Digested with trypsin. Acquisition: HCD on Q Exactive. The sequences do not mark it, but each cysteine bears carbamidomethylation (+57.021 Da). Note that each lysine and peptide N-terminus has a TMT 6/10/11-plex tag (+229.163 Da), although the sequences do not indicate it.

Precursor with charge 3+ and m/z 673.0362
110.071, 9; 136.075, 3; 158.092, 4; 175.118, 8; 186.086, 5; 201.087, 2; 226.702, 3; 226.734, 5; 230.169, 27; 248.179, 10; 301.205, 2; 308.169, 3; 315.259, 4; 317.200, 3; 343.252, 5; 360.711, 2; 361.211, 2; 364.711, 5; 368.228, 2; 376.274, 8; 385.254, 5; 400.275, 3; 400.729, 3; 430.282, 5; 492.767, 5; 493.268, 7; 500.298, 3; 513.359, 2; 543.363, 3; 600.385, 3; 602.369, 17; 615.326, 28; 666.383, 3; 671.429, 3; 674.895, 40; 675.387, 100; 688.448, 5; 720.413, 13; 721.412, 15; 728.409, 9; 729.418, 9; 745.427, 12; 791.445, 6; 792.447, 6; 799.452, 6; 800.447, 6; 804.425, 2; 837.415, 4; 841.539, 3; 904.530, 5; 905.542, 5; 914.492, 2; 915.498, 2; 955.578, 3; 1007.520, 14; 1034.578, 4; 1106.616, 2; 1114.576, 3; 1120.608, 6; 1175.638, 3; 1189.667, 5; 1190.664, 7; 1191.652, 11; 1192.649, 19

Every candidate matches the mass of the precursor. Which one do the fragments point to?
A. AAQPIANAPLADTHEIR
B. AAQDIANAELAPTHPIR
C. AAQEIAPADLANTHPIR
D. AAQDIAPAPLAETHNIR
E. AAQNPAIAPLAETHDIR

B, i.e. AAQDIANAELAPTHPIR. Compare the matched b and y ions: 3 for A, 11 for B, 4 for C, 6 for D and 3 for E.

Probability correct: 99%
Identified fragments: 615.33 -> b4, 230.17 -> cleaved tag, 720.41 -> y6, 110.07 -> imm H, 728.41 -> b5, 175.12 -> y1, 799.45 -> b6, 791.45 -> y7, 905.54 -> y8+i, 904.53 -> y8, 385.25 -> y3, 158.09 -> y1-NH3, 500.30 -> b3, 360.71 -> y6^2, 368.23 -> y3-NH3, 301.21 -> b1